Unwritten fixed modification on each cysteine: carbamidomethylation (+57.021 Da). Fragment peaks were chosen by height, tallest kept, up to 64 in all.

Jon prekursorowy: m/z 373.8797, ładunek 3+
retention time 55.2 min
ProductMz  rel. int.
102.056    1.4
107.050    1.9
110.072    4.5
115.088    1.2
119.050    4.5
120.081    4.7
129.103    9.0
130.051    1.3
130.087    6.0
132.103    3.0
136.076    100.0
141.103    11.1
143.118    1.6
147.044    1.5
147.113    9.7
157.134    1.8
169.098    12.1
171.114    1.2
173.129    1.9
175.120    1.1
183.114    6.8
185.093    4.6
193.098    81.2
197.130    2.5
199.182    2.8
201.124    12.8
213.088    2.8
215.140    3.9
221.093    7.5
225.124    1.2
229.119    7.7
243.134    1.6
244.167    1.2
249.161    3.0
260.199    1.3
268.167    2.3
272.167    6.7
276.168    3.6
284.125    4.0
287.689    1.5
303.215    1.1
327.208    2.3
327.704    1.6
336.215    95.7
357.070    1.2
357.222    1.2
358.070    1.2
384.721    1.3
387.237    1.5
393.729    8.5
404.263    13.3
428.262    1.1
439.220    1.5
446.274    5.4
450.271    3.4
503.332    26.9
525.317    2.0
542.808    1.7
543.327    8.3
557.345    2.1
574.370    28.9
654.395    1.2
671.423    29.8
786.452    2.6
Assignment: GYLDPAVTRK
Estimated confidence: 99%
PTMs: none | Formula: C50H82N14O15 | Mass error: +7.9 ppm | Matched intensity: 87% | Bond coverage: 8 of 9 | Protein match: Formin-like protein 2 (FMNL2, Q96PY5) | Protein positions: 85-94 | Protein's organism: Homo sapiens | Residues whose order the peaks leave open: G1-Y2
Explained peaks: 147.113 = y1 | 303.215 = y2 | 404.263 = y3 | 503.332 = y4 | 574.370 = y5 | 287.689 = y5 2+ | 671.423 = y6 | 336.215 = y6 2+ | 786.452 = y7 | 393.729 = y7 2+ | 450.271 = y8 2+ | 221.093 = b2 | 129.103 = y1-H2O | 130.087 = y1-NH3 | 387.237 = y3-NH3 | 557.345 = y5-NH3 | 654.395 = y6-NH3 | 327.208 = y6-H2O 2+ | 327.704 = y6-NH3 2+ | 384.721 = y7-H2O 2+ | 193.098 = a2 | 141.103 = int. PA-CO | 143.118 = int. AV-CO | 169.098 = int. PA | 171.114 = int. AV | 173.129 = int. VT-CO | 183.114 = int. VT-H2O | 185.093 = int. DP-CO | 201.124 = int. VT | 213.088 = int. DP | 229.119 = int. LD | 268.167 = int. PAV | 284.125 = int. DPA | 428.262 = int. AVTR | 525.317 = int. PAVTR | 136.076 = immonium Y

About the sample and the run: Origin (species): Homo sapiens. Conditions of this sample: method: Q Exactive, LC-MS/MS. enzyme=trypsin. Fragmentation mode: HCD.